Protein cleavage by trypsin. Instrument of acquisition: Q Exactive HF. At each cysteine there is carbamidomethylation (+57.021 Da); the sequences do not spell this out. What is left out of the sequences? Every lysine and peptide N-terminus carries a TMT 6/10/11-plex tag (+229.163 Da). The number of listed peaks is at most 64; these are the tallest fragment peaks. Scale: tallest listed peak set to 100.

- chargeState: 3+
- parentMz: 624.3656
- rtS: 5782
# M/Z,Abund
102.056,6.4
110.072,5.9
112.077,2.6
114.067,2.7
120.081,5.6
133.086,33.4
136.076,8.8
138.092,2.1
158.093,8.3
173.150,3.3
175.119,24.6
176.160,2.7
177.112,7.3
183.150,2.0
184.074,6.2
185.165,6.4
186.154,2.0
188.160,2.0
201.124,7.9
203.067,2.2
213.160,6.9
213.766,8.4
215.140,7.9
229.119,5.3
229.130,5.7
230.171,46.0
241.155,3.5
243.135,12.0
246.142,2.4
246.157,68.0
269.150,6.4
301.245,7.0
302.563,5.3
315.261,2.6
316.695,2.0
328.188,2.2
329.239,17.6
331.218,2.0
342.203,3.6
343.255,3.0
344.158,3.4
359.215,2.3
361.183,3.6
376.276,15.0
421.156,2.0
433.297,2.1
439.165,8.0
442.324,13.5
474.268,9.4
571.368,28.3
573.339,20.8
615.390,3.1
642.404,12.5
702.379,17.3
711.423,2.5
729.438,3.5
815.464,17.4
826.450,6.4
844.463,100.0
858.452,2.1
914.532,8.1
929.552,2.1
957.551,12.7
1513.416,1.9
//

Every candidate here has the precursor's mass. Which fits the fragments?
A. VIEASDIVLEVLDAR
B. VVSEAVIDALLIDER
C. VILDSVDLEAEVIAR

A, peptide VIEASDIVLEVLDAR. The number of matched b and y ions is 15 for A, 2 for B and 4 for C.

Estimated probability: 0.99
Ions assigned:
102.056	imm E
158.093	y1-NH3
175.119	y1
185.165	internal IV-CO
201.124	internal DI-CO
203.067	internal SD
213.160	internal IV
215.140	internal IE-CO
229.119	internal DI
229.130	y2-NH3
230.171	whole tag
243.135	internal IE
246.157	y2
301.245	a1
328.188	internal DIV
329.239	b1
342.203	internal VLE
344.158	y3-NH3
361.183	y3
442.324	b2
474.268	y4
571.368	b3
573.339	y5
642.404	b4
702.379	y6
711.423	b5-H2O
729.438	b5
815.464	y7
826.450	b6-H2O
844.463	b6
914.532	y8
929.552	a7
957.551	b7